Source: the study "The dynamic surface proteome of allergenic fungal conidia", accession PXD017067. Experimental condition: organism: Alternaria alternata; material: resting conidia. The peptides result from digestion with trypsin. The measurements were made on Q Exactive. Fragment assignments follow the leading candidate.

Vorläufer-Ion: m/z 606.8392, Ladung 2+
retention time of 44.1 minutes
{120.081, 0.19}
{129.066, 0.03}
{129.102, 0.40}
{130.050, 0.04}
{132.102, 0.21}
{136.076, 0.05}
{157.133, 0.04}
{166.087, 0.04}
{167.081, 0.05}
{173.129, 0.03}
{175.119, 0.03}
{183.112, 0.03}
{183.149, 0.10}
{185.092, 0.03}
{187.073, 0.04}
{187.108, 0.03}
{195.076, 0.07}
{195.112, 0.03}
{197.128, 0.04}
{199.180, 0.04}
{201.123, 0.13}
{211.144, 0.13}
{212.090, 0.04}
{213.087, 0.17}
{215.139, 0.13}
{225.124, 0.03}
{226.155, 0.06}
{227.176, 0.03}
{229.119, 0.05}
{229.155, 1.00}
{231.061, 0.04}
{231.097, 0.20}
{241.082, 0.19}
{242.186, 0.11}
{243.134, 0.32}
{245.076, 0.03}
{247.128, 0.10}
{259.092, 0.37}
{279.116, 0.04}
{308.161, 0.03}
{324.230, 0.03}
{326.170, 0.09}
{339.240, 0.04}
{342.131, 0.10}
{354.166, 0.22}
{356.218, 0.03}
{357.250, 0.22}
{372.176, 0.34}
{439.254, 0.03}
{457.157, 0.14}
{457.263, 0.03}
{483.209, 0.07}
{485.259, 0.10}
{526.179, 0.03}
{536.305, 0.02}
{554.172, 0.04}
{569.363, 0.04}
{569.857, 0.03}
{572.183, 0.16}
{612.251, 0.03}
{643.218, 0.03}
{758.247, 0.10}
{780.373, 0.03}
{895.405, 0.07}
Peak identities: 132.10 is y1; 199.18 is LI-CO internal; 211.14 is y2-H2O; 215.14 is EL-CO internal; 225.12 is EL-H2O internal; 226.16 is KP internal; 227.18 is LI internal; 229.16 is y2; 231.10 is a2; 241.08 is b2-H2O; 242.19 is IK internal; 243.13 is EL internal; 259.09 is b2; 339.24 is y3-H2O; 354.17 is b3-H2O; 356.22 is ELI internal; 357.25 is y3; 372.18 is b3; 483.21 is b4-H2O; 485.26 is LEEL internal; 612.25 is b5-H2O
Best hit: EELEELIKPL
Reliability: 0.99
PTMs: none | Molecular formula: C55H93N11O19 | Theoretical neutral mass: 1211.6649 Da | Bonds covered: 5 of 9 | Measured neutral mass: 1211.664 Da | Termini: one end was not made by the enzyme | Order not fixed by the main ion series: E4-I7